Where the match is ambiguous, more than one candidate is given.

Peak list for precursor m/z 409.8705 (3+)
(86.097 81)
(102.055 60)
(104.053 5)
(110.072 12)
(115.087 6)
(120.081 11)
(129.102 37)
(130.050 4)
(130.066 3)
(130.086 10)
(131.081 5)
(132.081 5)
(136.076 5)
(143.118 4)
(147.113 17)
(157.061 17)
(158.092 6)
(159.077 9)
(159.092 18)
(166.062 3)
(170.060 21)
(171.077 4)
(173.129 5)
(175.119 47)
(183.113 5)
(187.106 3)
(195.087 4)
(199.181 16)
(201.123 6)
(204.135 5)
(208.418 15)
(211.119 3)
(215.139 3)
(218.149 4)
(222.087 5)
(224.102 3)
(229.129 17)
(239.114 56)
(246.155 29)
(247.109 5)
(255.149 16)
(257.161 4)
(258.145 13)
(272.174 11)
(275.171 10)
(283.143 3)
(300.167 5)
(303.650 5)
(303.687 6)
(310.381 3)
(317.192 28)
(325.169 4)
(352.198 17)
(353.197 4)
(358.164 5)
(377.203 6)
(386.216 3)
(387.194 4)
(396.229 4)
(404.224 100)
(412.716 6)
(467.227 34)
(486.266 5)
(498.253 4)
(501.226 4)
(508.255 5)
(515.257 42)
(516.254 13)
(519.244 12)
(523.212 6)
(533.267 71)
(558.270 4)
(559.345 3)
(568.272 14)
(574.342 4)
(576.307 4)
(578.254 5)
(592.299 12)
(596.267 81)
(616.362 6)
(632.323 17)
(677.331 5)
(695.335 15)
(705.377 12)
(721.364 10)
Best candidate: THLDEVESAAR
Estimated probability: 99%
Other possibilities: n/a
Modifications: none; Formula: C50H82N16O20; Calculated mass: 1226.5891 Da; Precursor error: +0.4 ppm; Intensity explained: 62%; Cleavages seen: 9 of 10; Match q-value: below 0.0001; Protein: Universal stress protein UspA (BW685_09010, A0A1R1JEY4); Position in protein: 68-78; Precursor neutral mass: 1226.590 Da; Stretches of unproven order: T1-H2
Fragment matches: 404.224 is y4 | 596.267 is b5 | 86.097 is immonium L/I | 533.267 is y5 | 102.055 is immonium E | 239.114 is b2 | 175.119 is y1 | 515.257 is y5-H2O | 467.227 is b4 | 246.155 is y2 | 317.192 is y3 | 352.198 is b3 | 229.129 is y2-NH3 | 695.335 is b6 | 568.272 is a5 | 110.072 is immonium H | 159.077 is int(SA) | 158.092 is y1-NH3 | 131.081 is int(SA-CO) | 578.254 is b5-H2O | 677.331 is b6-H2O | 300.167 is y3-NH3 | 387.194 is y4-NH3 | 386.216 is y4-H2O | 211.119 is a2

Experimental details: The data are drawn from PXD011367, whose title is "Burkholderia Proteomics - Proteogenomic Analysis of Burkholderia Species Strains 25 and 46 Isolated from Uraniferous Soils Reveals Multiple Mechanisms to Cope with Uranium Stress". Sampled organism(s): Burkholderia sp. H5.7(2011). Recorded for this sample: strain: SRS-46; genome: SAMN08567954; material: cells; treatment: untreated (no uranium); dose: 0 µM uranium; time: 1 day; medium: 4 M medium with 0.04% yeast extract. Digestion was done with trypsin. Analysis was carried out on Q Exactive.